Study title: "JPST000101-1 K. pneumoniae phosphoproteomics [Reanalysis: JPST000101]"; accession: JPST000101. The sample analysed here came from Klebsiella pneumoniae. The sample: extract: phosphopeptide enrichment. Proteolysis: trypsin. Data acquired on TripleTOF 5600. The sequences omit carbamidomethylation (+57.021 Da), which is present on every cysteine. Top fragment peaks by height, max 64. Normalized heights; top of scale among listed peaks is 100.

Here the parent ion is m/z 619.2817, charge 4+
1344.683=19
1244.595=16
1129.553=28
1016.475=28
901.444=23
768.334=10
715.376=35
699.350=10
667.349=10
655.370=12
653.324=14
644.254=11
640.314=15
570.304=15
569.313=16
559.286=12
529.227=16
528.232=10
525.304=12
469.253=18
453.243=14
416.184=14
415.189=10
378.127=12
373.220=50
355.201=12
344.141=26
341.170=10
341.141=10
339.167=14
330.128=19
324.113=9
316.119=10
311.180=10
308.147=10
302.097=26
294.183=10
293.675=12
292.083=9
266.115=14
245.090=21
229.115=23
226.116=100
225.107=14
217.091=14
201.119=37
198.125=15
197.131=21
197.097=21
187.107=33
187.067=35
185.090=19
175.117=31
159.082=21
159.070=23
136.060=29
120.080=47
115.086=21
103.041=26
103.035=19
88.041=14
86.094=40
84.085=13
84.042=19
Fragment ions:
175.12: y1
373.22: y3
293.68: y5 2+
715.38: y6
901.44: y8
1016.48: y9
1129.55: y10
1244.60: y11
302.10: b3
569.31: y5-NH3
311.18: int(GRP)
330.13: int(DDV)
344.14: int(DLD)
378.13: int(FDD)
453.24: int(PQIN)
86.09: Imm-L/I
120.08: Imm-F
Proposed sequence: DADPQINFDDVDLDADEGRPTR [0.90]
Molecular formula: C102H156N30O42; Theoretical neutral mass: 2473.0993 Da; Precursor mass error: -0.7 ppm; Explained intensity: 34%; Cleavages seen: 9 of 21; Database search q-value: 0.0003; Order not fixed by the main ion series: D1-D3, P4-V11, A15-D16, G18-R19, P20-T21